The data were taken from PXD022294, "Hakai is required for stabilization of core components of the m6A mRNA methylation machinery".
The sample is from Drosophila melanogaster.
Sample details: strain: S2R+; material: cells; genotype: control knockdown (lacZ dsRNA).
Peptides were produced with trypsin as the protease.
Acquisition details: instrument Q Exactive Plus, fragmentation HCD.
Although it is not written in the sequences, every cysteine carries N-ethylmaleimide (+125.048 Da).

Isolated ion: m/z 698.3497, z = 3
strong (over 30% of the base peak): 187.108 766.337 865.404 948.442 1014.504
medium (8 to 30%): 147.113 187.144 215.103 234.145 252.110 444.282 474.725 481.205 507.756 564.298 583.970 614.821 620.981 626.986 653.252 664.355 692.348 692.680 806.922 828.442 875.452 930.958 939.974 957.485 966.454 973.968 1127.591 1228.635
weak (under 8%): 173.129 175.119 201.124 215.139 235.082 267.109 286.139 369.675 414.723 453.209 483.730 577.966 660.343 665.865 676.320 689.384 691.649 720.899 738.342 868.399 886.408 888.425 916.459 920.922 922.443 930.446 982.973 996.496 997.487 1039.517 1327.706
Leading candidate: DVEHGDIVTIGECRPLSK (confidence 0.99)
Modified residues: only the fixed ones
Theoretical neutral mass: 2092.0259 Da
Precursor mass error: +0.7 ppm
Bonds covered: 13 of 17
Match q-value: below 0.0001
Measured neutral mass: 2092.027 Da
Stretches of unproven order: D1-V2, G5-D6, C13-R14, P15-L16
Peak labels: 147.113 = y1, 173.129 = int VT-CO, 187.108 = a2, 187.144 = int TI-CO, 201.124 = int VT, 215.103 = b2, 215.139 = int TI, 234.145 = y2, 267.109 = int EH, 286.139 = int GDI, 414.723 = y6²⁺, 444.282 = y4, 453.209 = a4, 474.725 = b9-H2O²⁺, 481.205 = b4, 483.730 = b9²⁺, 507.756 = y8²⁺, 564.298 = y9²⁺, 583.970 = y15³⁺, 614.821 = y10²⁺, 626.986 = y16³⁺, 653.252 = b6, 664.355 = y11²⁺, 692.348 = p-H2O³⁺, 692.680 = p-NH3³⁺, 720.899 = y12²⁺, 738.342 = a7, 766.337 = b7, 806.922 = y14²⁺, 828.442 = y6, 865.404 = b8, 875.452 = y15²⁺, 930.446 = b16²⁺, 939.974 = y16²⁺, 948.442 = b9-H2O, 957.485 = y7, 966.454 = b9, 973.968 = b17²⁺, 996.496 = y8-H2O, 997.487 = y8-NH3, 1014.504 = y8, 1127.591 = y9, 1228.635 = y10, 1327.706 = y11